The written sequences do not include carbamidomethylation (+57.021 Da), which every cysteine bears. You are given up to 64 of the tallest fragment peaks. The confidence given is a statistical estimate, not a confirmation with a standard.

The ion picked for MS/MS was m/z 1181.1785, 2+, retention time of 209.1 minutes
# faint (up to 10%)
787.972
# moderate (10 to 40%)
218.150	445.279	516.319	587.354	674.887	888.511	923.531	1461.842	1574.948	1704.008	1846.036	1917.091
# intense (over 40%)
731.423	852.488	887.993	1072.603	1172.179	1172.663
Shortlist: {"RPLVVAGTSLADPALIEAAANIAK": "strong, 90%"}
Monoisotopic mass: 2360.3427 Da
Precursor mass error: -0.1 ppm
Explained intensity: 96%
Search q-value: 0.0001
Protein's organism: Pseudomonas putida
Observed mass: 2360.342 Da
Order taken from the database: R1-A14, N21-I22, A23-K24
Fragment matches: 218.15 -> y2; 445.28 -> y4; 516.32 -> y5; 587.35 -> y6; 674.89 -> b14^2; 731.42 -> b15^2; 787.97 -> b16^2; 852.49 -> b17^2; 887.99 -> b18^2; 923.53 -> b19^2; 1072.60 -> b22^2; 1172.18 -> parent-H2O^2; 1172.66 -> parent-NH3^2; 1461.84 -> b15; 1574.95 -> b16; 1846.04 -> b19; 1917.09 -> b20

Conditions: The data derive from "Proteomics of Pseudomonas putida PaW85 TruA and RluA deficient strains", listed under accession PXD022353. This sample is of Pseudomonas putida KT2440 origin. Conditions of this sample: strain: PaW85 (KT2440 isogenic); material: whole cells; genotype: wild type; medium: M9 glucose + casamino acids; time: mid-log phase. The peptides result from digestion with trypsin. Run on LTQ Orbitrap XL.